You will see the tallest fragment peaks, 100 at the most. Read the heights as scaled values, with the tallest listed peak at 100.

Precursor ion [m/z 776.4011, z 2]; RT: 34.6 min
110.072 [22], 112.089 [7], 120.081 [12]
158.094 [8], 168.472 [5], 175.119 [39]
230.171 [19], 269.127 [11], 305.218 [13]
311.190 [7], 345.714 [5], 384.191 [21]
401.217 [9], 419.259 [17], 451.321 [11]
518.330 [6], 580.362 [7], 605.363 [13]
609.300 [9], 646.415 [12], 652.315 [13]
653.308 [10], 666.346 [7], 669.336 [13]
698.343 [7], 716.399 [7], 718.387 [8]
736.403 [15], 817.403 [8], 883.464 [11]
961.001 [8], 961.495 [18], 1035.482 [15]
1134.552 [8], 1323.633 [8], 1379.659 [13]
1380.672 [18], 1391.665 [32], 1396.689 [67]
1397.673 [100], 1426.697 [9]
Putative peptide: (+304.21)-NVSMFPGNPER
Conf.: firm, 99%
Other candidates: none
Formula: C61[13C]7H107N17[15N]2O20S
Mass error: +2.6 ppm
Intensity explained: 35%
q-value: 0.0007
Source protein: Solute carrier family 12 member 5 (Slc12a5, Q91V14)
Position in protein: 833-843
Taxon: Mus musculus
Measured neutral mass: 1550.788 Da
Residues the ladder does not order: P6-N8, P9-E10
Peaks accounted for: 175.119: y1; 401.217: y3; 669.336: y6; 419.259: b1; 518.330: b2; 605.363: b3; 736.403: b4; 883.464: b5; 158.094: y1-NH3; 384.191: y3-NH3; 652.315: y6-NH3; 718.387: b4-H2O; 1134.552: b8-NH3; 269.127: PGN internal; 112.089: R-NH3 immonium; 120.081: F immonium; 305.218: whole tag

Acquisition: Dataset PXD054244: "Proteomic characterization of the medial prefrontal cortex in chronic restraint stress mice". Derived from Mus musculus. Recorded for this sample: material: medial prefrontal cortex. Protease for the digest: trypsin. Data acquired on Orbitrap Fusion Lumos.